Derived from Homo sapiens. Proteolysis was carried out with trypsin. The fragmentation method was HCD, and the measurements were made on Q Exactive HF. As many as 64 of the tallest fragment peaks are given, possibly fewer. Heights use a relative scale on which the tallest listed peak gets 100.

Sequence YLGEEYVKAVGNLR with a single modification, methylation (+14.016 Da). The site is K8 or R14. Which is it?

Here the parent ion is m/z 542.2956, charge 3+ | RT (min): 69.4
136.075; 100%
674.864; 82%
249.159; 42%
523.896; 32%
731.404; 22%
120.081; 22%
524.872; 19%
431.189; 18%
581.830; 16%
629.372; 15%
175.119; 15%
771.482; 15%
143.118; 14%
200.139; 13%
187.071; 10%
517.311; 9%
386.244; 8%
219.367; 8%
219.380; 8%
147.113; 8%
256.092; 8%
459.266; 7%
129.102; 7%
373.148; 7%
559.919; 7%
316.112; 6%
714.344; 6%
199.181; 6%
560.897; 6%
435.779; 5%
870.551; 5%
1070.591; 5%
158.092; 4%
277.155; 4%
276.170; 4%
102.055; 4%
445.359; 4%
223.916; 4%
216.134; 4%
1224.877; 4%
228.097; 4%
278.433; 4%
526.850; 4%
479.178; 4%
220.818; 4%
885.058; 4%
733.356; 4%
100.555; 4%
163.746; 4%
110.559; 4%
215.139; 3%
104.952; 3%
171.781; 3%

A fit to y1 at 175.119, y4 at 459.266 and y6 at 629.372 is obtained with K8 and not with R14. Localized to K8: YLGEEYVK(me)AVGNLR.

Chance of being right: 0.90
Interpreted peaks:
102.055 → imm(E)
136.075 → imm(Y)
158.092 → y1-NH3
175.119 → y1
187.071 → internal GE
249.159 → a2
277.155 → b2
316.112 → internal GEE
386.244 → y7^2
435.779 → y8^2
459.266 → y4
479.178 → internal GEEY
517.311 → y9^2
581.830 → y10^2
629.372 → y6
674.864 → y12^2
731.404 → y13^2
771.482 → y7
870.551 → y8